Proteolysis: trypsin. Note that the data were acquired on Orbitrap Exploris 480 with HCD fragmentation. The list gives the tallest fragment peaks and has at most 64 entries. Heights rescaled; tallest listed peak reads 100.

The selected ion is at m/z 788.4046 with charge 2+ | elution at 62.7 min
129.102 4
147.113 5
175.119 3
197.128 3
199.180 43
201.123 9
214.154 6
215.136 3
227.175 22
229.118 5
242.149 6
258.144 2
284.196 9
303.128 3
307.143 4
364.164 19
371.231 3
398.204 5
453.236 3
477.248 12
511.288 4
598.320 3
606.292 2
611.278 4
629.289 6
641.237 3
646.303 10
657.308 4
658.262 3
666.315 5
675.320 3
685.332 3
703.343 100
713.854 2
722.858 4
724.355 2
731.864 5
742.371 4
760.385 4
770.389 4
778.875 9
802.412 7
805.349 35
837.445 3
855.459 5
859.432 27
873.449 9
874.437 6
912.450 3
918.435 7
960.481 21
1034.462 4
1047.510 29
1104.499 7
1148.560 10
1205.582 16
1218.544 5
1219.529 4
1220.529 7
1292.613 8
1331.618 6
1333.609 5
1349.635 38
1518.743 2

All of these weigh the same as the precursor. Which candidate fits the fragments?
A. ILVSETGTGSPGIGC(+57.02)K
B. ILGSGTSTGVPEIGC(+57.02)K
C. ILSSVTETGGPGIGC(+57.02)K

Option B, ILGSGTSTGVPEIGC(+57.02)K.

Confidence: 0.99
Ions assigned: y1 +K (147.113); y2 +C(+57.02) (307.143); y3 +G (364.164); y4 +I (477.248); y5 +E (606.292); y6 +P (703.343); y7 +V (802.412); y8 +G (859.432); y9 +T (960.481); y10 +S (1047.510); y11 +T (1148.560); y12 +G (1205.582); y13 +S (1292.613); y14 +G (1349.635); y14(2+) (675.320); y15(2+) +L (731.864); b2 +IL (227.175); b3 +G (284.196); b4 +S (371.231); y1-18 (129.102); y6-18 (685.332); y14-18 (1331.618); y14-18(2+) (666.315); y15-18(2+) (722.858); b6-18 (511.288); b7-18 (598.320); b10-18 (855.459); a2 (199.180); internal-VP (197.128); internal-LGS (258.144); internal-GSGT (303.128)